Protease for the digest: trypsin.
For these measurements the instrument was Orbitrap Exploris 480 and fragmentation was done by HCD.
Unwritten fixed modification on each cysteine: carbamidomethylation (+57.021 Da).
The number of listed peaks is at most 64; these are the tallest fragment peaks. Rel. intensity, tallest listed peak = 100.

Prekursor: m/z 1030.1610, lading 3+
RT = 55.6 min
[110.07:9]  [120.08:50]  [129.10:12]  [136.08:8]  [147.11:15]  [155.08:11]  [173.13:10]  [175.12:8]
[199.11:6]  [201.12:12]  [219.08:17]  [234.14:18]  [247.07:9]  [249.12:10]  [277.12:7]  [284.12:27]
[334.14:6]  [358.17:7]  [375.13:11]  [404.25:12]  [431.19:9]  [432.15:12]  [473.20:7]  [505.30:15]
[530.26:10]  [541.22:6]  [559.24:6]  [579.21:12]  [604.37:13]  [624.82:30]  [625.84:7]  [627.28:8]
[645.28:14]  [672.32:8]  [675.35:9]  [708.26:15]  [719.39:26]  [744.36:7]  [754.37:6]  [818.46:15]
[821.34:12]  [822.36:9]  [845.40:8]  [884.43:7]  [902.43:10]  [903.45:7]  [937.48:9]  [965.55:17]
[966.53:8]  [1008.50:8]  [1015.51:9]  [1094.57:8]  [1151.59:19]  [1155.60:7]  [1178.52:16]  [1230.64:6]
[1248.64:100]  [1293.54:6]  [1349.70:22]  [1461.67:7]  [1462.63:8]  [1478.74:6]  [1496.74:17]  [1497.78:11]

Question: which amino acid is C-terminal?
K = lysine.

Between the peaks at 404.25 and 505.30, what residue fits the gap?
The peaks are 101.05 apart, matching threonine (T) with residue mass 101.05.

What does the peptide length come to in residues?
29 residues in total.

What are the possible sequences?
DMQGFELGSNVDVSIFTPGEFVDVTGISK (prob. 99%)

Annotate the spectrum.
mz,ion
120.08,F immonium
129.10,y1-H2O
147.11,y1
155.08,int(PG)
173.13,int(SI-CO)
199.11,int(TP)
201.12,int(SI)
219.08,a2
234.14,y2
247.07,b2
249.12,int(FT)
277.12,int(FE)
284.12,int(PGE)
334.14,int(GFE)
358.17,int(GSNV)
375.13,b3
404.25,y4
431.19,int(PGEF)
505.30,y5
530.26,int(PGEFV)
579.21,b5
604.37,y6
624.82,y12++
645.28,int(PGEFVD)
675.35,y13++
708.26,b6
719.39,y7
818.46,y8
821.34,b7
965.55,y9
1094.57,y10
1151.59,y11
1178.52,b11
1230.64,y12-H2O
1248.64,y12
1293.54,b12
1349.70,y13
1462.63,b14-NH3
1478.74,y14-H2O
1496.74,y14

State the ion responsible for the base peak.
The peak at m/z 1248.64 is assigned to y12, which represents the last 12 residues (PGEFVDVTGISK), charge 1+.

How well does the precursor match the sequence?
-4.4 ppm, based on a calculated m/z of 1030.1655.

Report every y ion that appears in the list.
y1, y2, y4, y5, y6, y7, y8, y9, y10, y11, y12, y13 and y14.